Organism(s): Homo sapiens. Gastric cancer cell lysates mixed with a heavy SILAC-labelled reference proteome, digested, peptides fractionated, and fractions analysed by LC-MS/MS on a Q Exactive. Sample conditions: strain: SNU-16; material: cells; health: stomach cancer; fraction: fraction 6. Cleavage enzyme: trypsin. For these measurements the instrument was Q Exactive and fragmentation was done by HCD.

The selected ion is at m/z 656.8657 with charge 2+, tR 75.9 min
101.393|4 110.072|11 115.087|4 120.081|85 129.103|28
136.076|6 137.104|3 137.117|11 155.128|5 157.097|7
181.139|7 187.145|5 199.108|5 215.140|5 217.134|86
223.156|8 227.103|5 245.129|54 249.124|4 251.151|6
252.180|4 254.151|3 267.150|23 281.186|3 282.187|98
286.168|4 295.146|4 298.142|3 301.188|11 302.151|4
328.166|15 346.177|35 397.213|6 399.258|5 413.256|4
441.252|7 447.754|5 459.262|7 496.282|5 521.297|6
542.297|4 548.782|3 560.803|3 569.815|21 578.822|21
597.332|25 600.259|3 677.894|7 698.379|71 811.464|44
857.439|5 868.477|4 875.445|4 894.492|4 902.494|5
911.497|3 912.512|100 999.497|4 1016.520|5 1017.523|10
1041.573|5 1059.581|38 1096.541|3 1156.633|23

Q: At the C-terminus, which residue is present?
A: Arginine, i.e. R.

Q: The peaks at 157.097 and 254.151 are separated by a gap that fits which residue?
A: Gap: 97.054 | Match: proline (P) | Residue mass: 97.053

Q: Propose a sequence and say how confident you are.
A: GVPFTLTTVDTR[+6.0201], probability 99%

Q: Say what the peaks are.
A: imm F at 120.08, a(2) at 129.10, b(2) at 157.10, y(1) at 181.14, TL-CO internal at 187.15, TL internal at 215.14, PF-CO internal at 217.13, PF internal at 245.13, FT internal at 249.12, b(3) at 254.15, y(2) at 282.19, PFT-H2O internal at 328.17, PFT internal at 346.18, y(3) at 397.21, y(8)-H2O++ at 447.75, PFTL internal at 459.26, y(4) at 496.28, y(10)-H2O++ at 569.82, y(10)++ at 578.82, y(5) at 597.33, y(6) at 698.38, y(7) at 811.46, y(8) at 912.51, y(9)-H2O at 1041.57, y(9) at 1059.58, y(10) at 1156.63

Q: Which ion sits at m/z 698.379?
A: The ion observed at m/z 698.379 is y(6). It represents the last 6 residues (TTVDTR), charge 1+.